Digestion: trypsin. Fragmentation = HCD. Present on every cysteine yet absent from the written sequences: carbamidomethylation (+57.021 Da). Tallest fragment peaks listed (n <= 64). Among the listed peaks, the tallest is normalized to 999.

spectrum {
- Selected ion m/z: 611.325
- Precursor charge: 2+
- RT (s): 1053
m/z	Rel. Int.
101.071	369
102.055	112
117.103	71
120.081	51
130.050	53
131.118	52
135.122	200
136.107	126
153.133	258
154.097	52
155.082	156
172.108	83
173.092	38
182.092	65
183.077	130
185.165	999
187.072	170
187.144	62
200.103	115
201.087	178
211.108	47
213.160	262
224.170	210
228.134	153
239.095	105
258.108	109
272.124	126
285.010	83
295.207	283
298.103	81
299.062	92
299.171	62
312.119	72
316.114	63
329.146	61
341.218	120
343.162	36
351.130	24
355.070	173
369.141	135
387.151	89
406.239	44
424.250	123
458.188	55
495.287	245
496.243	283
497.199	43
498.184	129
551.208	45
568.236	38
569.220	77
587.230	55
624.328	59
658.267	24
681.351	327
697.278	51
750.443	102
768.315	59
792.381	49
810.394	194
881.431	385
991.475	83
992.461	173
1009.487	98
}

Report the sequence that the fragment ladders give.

Precursor m/z 611.325 at 2+ works out to 1220.635 Da neutral mass.

y series, read from the C-terminus, starting from water plus a proton (19.018):
y1 153.133: +134.115 = K(+6.02)
y2 224.170: +71.037 = A
y3 295.207: +71.037 = A
y4 424.250: +129.043 = E
y5 495.287: +71.037 = A
y6 624.328: +129.041 = E
y7 681.351: +57.023 = G
y8 810.394: +129.043 = E
y9 881.431: +71.037 = A
y10 1009.487: +128.056 = Q
Final y -> MH+: 212.16 = maybe L/I + V; order not shown

b ladder (N-terminus first), start = proton (1.007):
b2 213.160: +212.153 = maybe L/I + V; order not shown
b3 341.218: +128.058 = Q

What the steps support is [gap 212.153]QAEGEAEAAK[+6.0201]; they leave the rest open.

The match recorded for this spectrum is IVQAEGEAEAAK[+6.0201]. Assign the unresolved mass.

IV accounts for the 212.153 gap (calc. 212.152).
The peptide's calculated mass is 1220.634 Da.

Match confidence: 99%
Peak identities:
- 101.07: immonium Q
- 102.06: immonium E
- 135.12: y1-H2O
- 136.11: y1-NH3
- 153.13: y1
- 172.11: QA-CO internal
- 173.09: AE-CO internal
- 183.08: AE-H2O internal
- 185.17: a2
- 187.07: EG internal
- 200.10: QA internal
- 201.09: AE internal
- 213.16: b2
- 224.17: y2
- 228.13: VQ internal
- 258.11: AEG internal
- 272.12: AEA internal
- 295.21: y3
- 298.10: EGE-H2O internal
- 299.17: VQA internal
- 316.11: EGE internal
- 329.15: QAE internal
- 341.22: b3
- 343.16: AEAA internal
- 387.15: AEGE internal
- 406.24: y4-H2O
- 424.25: y4
- 495.29: y5
- 496.24: y10-H2O²⁺
- 624.33: y6
- 681.35: y7
- 792.38: y8-H2O
- 810.39: y8
- 881.43: y9
- 991.48: y10-H2O
- 992.46: y10-NH3
- 1009.49: y10